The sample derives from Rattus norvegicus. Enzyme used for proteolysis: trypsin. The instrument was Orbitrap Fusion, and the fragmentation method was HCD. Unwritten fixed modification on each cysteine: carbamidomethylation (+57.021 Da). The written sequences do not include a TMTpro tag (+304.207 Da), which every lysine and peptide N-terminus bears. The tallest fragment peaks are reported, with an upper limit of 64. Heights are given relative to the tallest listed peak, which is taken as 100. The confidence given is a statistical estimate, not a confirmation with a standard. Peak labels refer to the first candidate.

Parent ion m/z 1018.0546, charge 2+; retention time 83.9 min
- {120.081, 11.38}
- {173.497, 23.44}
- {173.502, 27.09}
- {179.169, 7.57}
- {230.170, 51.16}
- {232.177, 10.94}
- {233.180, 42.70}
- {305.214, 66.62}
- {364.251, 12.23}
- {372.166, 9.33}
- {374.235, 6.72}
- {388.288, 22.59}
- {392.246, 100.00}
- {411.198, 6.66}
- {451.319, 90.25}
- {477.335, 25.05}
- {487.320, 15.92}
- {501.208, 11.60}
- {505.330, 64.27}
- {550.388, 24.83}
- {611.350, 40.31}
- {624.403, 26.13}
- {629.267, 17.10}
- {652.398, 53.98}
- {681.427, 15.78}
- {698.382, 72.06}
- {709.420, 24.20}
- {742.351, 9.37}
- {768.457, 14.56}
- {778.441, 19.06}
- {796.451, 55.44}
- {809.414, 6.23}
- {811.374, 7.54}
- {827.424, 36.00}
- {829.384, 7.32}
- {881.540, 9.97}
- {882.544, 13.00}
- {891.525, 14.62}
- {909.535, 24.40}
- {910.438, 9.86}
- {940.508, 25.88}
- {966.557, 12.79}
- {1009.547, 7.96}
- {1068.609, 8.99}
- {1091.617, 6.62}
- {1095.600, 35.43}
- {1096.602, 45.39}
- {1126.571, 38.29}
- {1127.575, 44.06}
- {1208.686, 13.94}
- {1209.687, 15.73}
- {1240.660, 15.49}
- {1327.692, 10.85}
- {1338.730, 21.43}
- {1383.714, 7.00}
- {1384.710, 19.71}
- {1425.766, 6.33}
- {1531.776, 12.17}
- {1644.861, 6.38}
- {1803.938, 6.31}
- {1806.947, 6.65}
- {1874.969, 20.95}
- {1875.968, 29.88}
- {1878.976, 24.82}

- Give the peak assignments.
  y1 at 451.319, y2 at 611.350, y3 at 698.382, y4 at 827.424, y5 at 940.508, y7 at 1126.571, y10 at 1383.714, b1 at 392.246, b2 at 505.330, b3 at 652.398, b4 at 709.420, b5 at 796.451, b6 at 909.535, b7 at 966.557, b8 at 1095.600, b9 at 1208.686, y4-18 at 809.414, b2-18 at 487.320, b5-18 at 778.441, b6-18 at 891.525, a1 at 364.251, a2 at 477.335, a3 at 624.403, a4 at 681.427, a5 at 768.457, a6 at 881.540, parent-17^2 at 1009.547, immonium F at 120.081, tag ion at 305.214, b8 isotope at 1096.602, y7 isotope at 1127.575, b9 isotope at 1209.687

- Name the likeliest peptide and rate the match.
  SLFGSIGEIESCK
Chance of being right: 99%